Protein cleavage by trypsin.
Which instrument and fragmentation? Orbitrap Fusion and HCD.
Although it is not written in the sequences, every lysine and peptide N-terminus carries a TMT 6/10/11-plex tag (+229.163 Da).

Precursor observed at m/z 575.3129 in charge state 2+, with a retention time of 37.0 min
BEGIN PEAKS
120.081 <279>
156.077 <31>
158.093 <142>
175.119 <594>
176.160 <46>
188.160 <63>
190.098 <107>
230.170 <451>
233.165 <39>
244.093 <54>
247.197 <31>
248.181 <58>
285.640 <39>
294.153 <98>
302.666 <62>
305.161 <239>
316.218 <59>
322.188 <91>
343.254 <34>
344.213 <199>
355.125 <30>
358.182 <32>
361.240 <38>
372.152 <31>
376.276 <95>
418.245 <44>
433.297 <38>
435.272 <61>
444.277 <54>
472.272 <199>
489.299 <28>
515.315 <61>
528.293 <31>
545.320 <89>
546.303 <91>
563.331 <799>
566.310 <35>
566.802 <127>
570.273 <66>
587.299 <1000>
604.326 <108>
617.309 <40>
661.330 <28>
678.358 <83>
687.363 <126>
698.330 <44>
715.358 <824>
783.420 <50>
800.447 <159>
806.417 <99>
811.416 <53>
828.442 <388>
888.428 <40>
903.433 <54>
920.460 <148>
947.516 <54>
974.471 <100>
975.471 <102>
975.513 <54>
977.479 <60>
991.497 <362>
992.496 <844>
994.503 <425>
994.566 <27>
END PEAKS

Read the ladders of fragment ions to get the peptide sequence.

Precursor neutral mass is 1148.611 Da (m/z 575.3129, charge state 2+).

The y ions, taken from the C-terminus, build up from water plus a proton (19.018):
y1 175.119: +156.101 = R
y2 322.188: +147.069 = F
y3 435.272: +113.084 = L/I
y4 563.331: +128.059 = Q
y5 678.358: +115.027 = D
y6 806.417: +128.059 = Q
Gap from the last y ion to MH+: 343.20 = N with the terminal +229.16

b ions read from the N-terminal end; the starting point is a proton (1.007):
b1 344.213: +343.206 = N with the terminal +229.16
b2 472.272: +128.059 = Q
b3 587.299: +115.027 = D
b4 715.358: +128.059 = Q
b5 828.442: +113.084 = L/I
b6 975.513: +147.071 = F
Last b ion to whole peptide (MH+, less water): 156.09 = R

Match: NQDQLFR, calculated mass 1148.614 Da. Telling L from I takes more than these masses.

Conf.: high
Marked peaks: 120.081 immonium F | 158.093 y1-NH3 | 175.119 y1 | 230.170 whole tag | 244.093 QD internal | 305.161 y2-NH3 | 316.218 a1 | 322.188 y2 | 344.213 b1 | 372.152 QDQ internal | 418.245 y3-NH3 | 435.272 y3 | 444.277 a2 | 472.272 b2 | 545.320 y4-H2O | 546.303 y4-NH3 | 563.331 y4 | 566.310 parent-H2O 2+ | 566.802 parent-NH3 2+ | 570.273 b3-NH3 | 587.299 b3 | 661.330 y5-NH3 | 678.358 y5 | 687.363 a4 | 698.330 b4-NH3 | 715.358 b4 | 800.447 a5 | 806.417 y6 | 811.416 b5-NH3 | 828.442 b5 | 947.516 a6 | 975.513 b6